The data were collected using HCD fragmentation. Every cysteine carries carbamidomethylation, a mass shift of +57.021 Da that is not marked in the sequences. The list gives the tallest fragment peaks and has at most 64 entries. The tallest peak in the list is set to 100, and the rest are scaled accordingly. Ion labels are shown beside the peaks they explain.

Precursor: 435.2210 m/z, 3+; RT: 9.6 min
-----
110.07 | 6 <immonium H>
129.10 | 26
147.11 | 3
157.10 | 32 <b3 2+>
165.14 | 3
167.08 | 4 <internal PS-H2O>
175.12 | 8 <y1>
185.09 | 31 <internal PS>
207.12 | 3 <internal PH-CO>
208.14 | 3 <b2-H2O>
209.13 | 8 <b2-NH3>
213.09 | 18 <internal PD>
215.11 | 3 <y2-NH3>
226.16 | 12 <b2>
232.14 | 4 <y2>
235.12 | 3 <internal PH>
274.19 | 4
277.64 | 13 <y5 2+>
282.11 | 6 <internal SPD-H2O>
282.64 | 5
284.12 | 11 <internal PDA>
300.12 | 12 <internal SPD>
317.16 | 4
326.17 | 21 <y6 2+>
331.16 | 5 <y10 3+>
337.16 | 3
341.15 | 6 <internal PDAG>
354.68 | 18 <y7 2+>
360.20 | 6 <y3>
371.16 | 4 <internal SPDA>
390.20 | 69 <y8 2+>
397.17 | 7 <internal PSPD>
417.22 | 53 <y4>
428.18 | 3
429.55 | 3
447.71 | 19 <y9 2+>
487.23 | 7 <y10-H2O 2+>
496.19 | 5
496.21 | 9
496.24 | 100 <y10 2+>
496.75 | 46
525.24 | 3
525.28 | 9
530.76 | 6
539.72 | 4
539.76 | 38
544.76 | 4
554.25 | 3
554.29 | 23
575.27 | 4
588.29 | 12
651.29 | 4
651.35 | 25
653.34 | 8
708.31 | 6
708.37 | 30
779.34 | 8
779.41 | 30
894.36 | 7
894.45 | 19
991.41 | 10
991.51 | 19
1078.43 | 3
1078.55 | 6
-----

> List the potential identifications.
KPSPDAGPHGQGR
Conf.: 0.99